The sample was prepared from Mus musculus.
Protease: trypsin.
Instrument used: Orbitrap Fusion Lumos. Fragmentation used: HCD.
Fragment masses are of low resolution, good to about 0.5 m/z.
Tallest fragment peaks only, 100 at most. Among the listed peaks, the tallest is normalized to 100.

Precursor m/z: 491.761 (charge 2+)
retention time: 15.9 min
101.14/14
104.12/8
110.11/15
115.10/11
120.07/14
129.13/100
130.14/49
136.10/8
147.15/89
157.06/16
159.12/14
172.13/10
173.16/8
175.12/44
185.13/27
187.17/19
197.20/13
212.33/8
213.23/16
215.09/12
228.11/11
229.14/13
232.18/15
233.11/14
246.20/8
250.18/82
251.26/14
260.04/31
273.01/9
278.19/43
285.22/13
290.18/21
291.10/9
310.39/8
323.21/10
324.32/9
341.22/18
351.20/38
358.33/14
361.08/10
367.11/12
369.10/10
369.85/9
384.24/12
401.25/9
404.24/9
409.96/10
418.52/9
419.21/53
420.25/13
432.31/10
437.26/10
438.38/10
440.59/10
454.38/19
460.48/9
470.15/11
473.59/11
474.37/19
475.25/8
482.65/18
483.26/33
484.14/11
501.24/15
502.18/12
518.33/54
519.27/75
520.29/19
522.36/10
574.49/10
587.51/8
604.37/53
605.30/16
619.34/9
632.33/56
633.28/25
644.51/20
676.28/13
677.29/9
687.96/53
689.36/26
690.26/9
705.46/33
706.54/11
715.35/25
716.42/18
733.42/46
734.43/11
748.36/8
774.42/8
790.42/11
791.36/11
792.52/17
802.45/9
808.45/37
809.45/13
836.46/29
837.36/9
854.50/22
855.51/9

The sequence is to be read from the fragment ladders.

The precursor at m/z 491.761, charge 2+, has a neutral mass of 981.507 Da.

Stepping through the y ions from the C-terminus, beginning from water plus a proton (19.018):
y1 147.15: +128.13 = K/Q
y2 250.18: +103.03 = C
y3 351.20: +101.02 = T
Between the last y ion and the whole peptide (MH+): 631.31 = an unresolved gap

From a start of one proton (1.007), the b ions read from the N-terminal end:
b2 285.22: +284.21 = perhaps F + H, or H + M(+15.99), or K/Q + R (order unknown)
b3 432.31: +147.09 = F
b4 519.27: +86.96 = S
b5 632.33: +113.06 = L/I
b6 733.42: +101.09 = T
b7 836.46: +103.04 = C
What remains between the final b ion and the whole peptide (MH+, less water)? 128.04 = K/Q

That gives [284.21]FSLTC(K/Q); these steps do not settle the rest. L = Leu or Ile.

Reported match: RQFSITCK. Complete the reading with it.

RQ accounts for the 284.21 gap (calc. 284.160).
Calculated mass 981.507 Da; observed 981.507 Da.

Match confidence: near certain, 99%
Ions assigned:
immonium F 120.07
a1 129.13
y1 147.15
y2-H2O 232.18
y2 250.18
b2 285.22
y3 351.20
a3 404.24
b3 432.31
b4-H2O 501.24
b4 519.27
b4 13C 520.29
b5 632.33
b5 13C 633.28
b6 733.42
b6 13C 734.43
b7 836.46
b7 13C 837.36